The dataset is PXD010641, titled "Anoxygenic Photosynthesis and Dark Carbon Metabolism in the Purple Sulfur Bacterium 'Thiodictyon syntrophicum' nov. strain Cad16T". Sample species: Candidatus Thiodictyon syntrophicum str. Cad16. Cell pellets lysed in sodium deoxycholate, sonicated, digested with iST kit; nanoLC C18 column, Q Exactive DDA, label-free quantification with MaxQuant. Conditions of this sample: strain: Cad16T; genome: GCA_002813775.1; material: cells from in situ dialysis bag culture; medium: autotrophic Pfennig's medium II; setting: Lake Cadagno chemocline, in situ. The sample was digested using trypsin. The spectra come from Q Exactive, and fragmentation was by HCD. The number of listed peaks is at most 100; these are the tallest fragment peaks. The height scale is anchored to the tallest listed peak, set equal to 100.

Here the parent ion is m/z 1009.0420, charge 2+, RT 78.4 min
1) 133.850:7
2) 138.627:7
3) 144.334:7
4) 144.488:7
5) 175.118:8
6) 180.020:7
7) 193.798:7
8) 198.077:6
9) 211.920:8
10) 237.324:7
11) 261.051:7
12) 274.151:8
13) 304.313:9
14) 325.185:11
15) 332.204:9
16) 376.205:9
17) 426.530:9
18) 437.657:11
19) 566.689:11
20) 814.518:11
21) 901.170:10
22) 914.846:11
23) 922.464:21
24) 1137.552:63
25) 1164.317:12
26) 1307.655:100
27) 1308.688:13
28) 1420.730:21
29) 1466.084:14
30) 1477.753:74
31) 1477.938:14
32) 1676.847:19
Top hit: LGVAAQGLGISQAAYEEALR
Match confidence: highly likely
Formula: C88H145N25O29; Calculated mass: 2016.0640 Da; Explained intensity: 57%; Organism: Candidatus Thiodictyon
Fragment assignments: y1 at 175.118; y8 at 922.464; y10 at 1137.552; y12 at 1307.655; y13 at 1420.730; y14 at 1477.753; y16 at 1676.847